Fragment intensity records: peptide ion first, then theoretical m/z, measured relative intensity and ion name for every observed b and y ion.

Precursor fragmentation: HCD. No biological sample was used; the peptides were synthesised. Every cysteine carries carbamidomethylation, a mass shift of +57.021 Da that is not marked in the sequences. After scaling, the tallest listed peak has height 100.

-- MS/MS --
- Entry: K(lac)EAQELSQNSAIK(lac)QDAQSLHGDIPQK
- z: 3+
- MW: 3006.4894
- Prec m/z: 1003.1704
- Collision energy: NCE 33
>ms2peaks
147.1128 [6] "y1"
275.1714 [7] "y2"
329.1819 [10] "y6++"
330.1660 [51] "b2"
372.2242 [100] "y3"
386.1978 [3] "b6++"
397.7114 [3] "y7++"
401.2031 [45] "b3"
485.3082 [27] "y4"
529.2617 [15] "b4"
597.3173 [7] "y11++"
600.3351 [3] "y5"
657.3566 [17] "y6"
658.3043 [17] "b5"
771.3883 [9] "b6"
794.4155 [25] "y7"
818.9181 [10] "y14++"
858.4203 [4] "b7"
875.4601 [5] "y15++"
907.4996 [6] "y8"
986.4789 [3] "b8"
994.5316 [15] "y9"
1011.5162 [3] "y18++"
1119.0615 [6] "y20++"
1122.5902 [7] "y10"
1175.6035 [7] "y21++"
1176.0773 [10] "b20++"
1193.6273 [13] "y11"
1308.6543 [19] "y12"
1371.6750 [4] "b12"
1436.7129 [10] "y13"
1636.8290 [19] "y14"
1749.9130 [7] "y15"
1820.9501 [3] "y16"

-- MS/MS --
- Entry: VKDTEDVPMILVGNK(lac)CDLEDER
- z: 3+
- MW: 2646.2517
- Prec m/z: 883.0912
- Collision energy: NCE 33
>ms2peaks
175.1190 [30] "y1"
228.1707 [4] "b2"
304.1616 [100] "y2"
343.1976 [6] "b3"
419.1885 [29] "y3"
442.7216 [16] "b8++"
444.2453 [3] "b4"
508.2419 [8] "b9++"
548.2311 [27] "y4"
564.7839 [5] "b10++"
573.2878 [6] "b5"
621.3259 [4] "b11++"
654.2803 [2] "y10++"
661.3151 [51] "y5"
688.3148 [28] "b6"
699.3708 [2] "b13++"
776.3421 [43] "y6"
787.3832 [72] "b7"
816.8985 [22] "y13++"
856.4504 [6] "b15++"
1015.4765 [85] "b9"
1128.5605 [73] "b10"
1241.6447 [39] "b11"
1307.5532 [45] "y10"
1340.7130 [8] "b12"

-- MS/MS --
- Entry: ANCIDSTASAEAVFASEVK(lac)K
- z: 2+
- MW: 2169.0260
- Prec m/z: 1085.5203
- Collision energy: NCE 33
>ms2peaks
147.1128 [61] "y1"
186.0873 [24] "b2"
347.2289 [100] "y2"
575.3399 [29] "y4"
662.3719 [93] "y5"
733.4091 [28] "y6"
880.4775 [92] "y7"
979.5459 [42] "y8"
1337.6947 [97] "y12"
1596.8115 [40] "y15"

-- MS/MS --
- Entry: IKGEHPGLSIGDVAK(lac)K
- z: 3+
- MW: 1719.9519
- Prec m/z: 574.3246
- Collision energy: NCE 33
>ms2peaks
147.1128 [29] "y1"
242.1863 [11] "b2"
347.2289 [42] "y2"
360.1954 [17] "b7++"
416.7374 [9] "b8++"
418.2660 [30] "y3"
428.2504 [5] "b4"
460.2534 [15] "b9++"
517.3344 [29] "y4"
565.3093 [40] "b5"
578.8323 [28] "y11++"
602.8196 [8] "b12++"
632.3614 [13] "y5"
647.3617 [11] "y12++"
662.3621 [5] "b6"
689.3828 [100] "y6"
719.3835 [11] "b7"
740.3937 [59] "y14++"
802.4669 [24] "y7"
804.4412 [46] "y15++"
832.4676 [9] "b8"
889.4989 [41] "y8"
919.4996 [20] "b9"
1002.5830 [7] "y9"
1059.6045 [11] "y10"
1156.6572 [54] "y11"

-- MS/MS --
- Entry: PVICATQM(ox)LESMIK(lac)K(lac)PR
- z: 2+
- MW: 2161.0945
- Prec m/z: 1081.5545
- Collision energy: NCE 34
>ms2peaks
175.1190 [26] "y1"
197.1284 [100] "b2"
272.1717 [65] "y2"
310.2125 [32] "b3"
472.2878 [41] "y3"
672.4039 [34] "y4"
785.4880 [23] "y5"
916.5284 [17] "y6"
1003.5605 [68] "y7"
1132.6030 [66] "y8"
1245.6871 [52] "y9"
1392.7225 [28] "y10"
1520.7811 [16] "y11"
1621.8287 [19] "y12"

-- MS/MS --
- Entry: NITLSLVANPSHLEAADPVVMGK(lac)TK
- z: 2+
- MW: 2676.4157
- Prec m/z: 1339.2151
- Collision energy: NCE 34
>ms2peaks
228.1343 [32] "b2"
248.1605 [12] "y2"
329.1819 [20] "b3"
505.2980 [40] "y4"
529.2980 [10] "b5"
636.3385 [52] "y5"
735.4069 [24] "y6"
931.5281 [100] "y8"
1046.5551 [14] "y9"
1188.6293 [19] "y11"
1317.6719 [25] "y12"
1430.7560 [15] "y13"
1746.9021 [26] "b17"
1751.8997 [28] "y16"
1936.9797 [13] "y18"

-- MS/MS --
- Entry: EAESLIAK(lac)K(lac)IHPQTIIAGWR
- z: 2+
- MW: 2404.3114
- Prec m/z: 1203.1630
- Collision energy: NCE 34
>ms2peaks
175.1190 [12] "y1"
201.0870 [6] "b2"
330.1296 [4] "b3"
417.1616 [6] "b4"
418.2197 [5] "y3"
489.2568 [8] "y4"
530.2457 [15] "b5"
589.8251 [4] "y10++"
602.3409 [8] "y5"
643.3297 [9] "b6"
646.3671 [2] "y11++"
714.3668 [5] "b7"
715.4250 [2] "y6"
746.4252 [4] "y12++"
816.4727 [5] "y7"
846.4832 [4] "y13++"
882.0018 [8] "y14++"
914.4829 [7] "b8"
938.5438 [3] "y15++"
944.5312 [5] "y8"
1041.5840 [100] "y9"
1103.1232 [2] "y18++"
1114.5990 [3] "b9"
1178.6429 [57] "y10"
1227.6831 [2] "b10"
1291.7269 [32] "y11"
1364.7421 [8] "b11"
1491.8430 [26] "y12"
1691.9591 [13] "y13"
1762.9962 [17] "y14"
1876.0803 [4] "y15"

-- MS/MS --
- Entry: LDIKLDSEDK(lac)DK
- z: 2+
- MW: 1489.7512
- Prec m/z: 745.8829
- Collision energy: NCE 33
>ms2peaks
147.1128 [24] "y1"
229.1183 [21] "b2"
262.1397 [9] "y2"
342.2024 [7] "b3"
462.2558 [17] "y3"
470.2973 [11] "b4"
575.2853 [48] "y9++"
577.2828 [12] "y4"
583.3813 [14] "b5"
631.8273 [30] "y10++"
689.3408 [8] "y11++"
698.4083 [7] "b6"
706.3254 [5] "y5"
793.3574 [31] "y6"
908.3843 [64] "y7"
1021.4684 [100] "y8"
1029.5099 [5] "b9"
1149.5634 [31] "y9"
1344.6530 [6] "b11"

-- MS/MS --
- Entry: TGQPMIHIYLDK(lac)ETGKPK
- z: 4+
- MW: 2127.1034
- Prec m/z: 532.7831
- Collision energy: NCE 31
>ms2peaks
147.1128 [75] "y1"
159.0764 [100] "b2"
244.1656 [70] "y2"
265.6685 [7] "y5++"
287.1350 [26] "b3"
287.1676 [6] "y7+++"
363.2047 [33] "y9+++"
383.1892 [8] "b7++"
429.2820 [41] "y4"
430.2478 [13] "y7++"
439.7313 [4] "b8++"
487.7613 [11] "y8++"
500.9401 [7] "y12+++"
530.3297 [54] "y5"
538.6348 [2] "y13+++"
544.3033 [19] "y9++"
614.6658 [64] "y15+++"
635.3184 [6] "b11++"
659.3723 [49] "y6"
676.3592 [3] "y17+++"
682.3770 [14] "y11++"
750.9065 [26] "y12++"
765.3712 [2] "b7"
807.4485 [45] "y13++"
859.4883 [9] "y7"
872.9688 [8] "y14++"
878.4553 [5] "b8"
921.4951 [29] "y15++"
974.5153 [24] "y8"
985.5244 [4] "y16++"
1087.5994 [17] "y9"
1250.6627 [13] "y10"
1269.6296 [2] "b11"
1363.7467 [6] "y11"
1598.7883 [1] "b13"

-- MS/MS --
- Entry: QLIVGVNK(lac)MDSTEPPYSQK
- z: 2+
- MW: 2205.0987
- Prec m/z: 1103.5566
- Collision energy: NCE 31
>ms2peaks
147.1128 [5] "y1"
242.1499 [42] "b2"
275.1714 [2] "y2"
355.2340 [38] "b3"
362.2034 [21] "y3"
454.3024 [6] "b4"
511.3239 [6] "b5"
525.2667 [2] "y4"
576.2644 [1] "y10++"
610.3923 [3] "b6"
622.3195 [6] "y5"
679.8528 [1] "b12++"
719.3723 [100] "y6"
724.4352 [3] "b7"
848.4149 [6] "y7"
876.9091 [1] "y15++"
924.5513 [2] "b8"
926.4433 [1] "y16++"
949.4625 [6] "y8"
982.9854 [1] "y17++"
1036.4945 [12] "y9"
1055.5918 [2] "b9"
1151.5215 [6] "y10"
1170.6188 [1] "b10"
1257.6508 [2] "b11"
1282.5620 [13] "y11"
1482.6781 [3] "y12"
1487.7410 [1] "b13"
1596.7211 [21] "y13"
1695.7894 [4] "y14"
1752.8109 [11] "y15"
1851.8793 [5] "y16"
1964.9634 [1] "y17"

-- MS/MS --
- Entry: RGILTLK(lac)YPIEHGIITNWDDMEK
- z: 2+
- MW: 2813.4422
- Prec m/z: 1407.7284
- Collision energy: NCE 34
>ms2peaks
147.1128 [7] "y1"
276.1554 [7] "y2"
407.1959 [22] "y3"
440.2980 [6] "b4"
522.2228 [22] "y4"
541.3456 [5] "b5"
637.2498 [23] "y5"
654.4297 [14] "b6"
823.3291 [32] "y6"
854.5458 [34] "b7"
889.0222 [55] "b15++"
937.3720 [23] "y7"
939.5460 [6] "b16++"
996.5675 [24] "b17++"
1017.6091 [74] "b8"
1038.4197 [45] "y8"
1089.6072 [10] "b18++"
1147.1206 [21] "b19++"
1204.6340 [40] "b20++"
1227.7460 [31] "b10"
1270.1543 [5] "b21++"
1334.6757 [26] "b22++"
1356.7886 [100] "b11"
1458.6682 [27] "y12"
1587.7108 [6] "y13"
1777.0371 [9] "b15"
1797.8477 [18] "y15"
1878.0847 [4] "b16"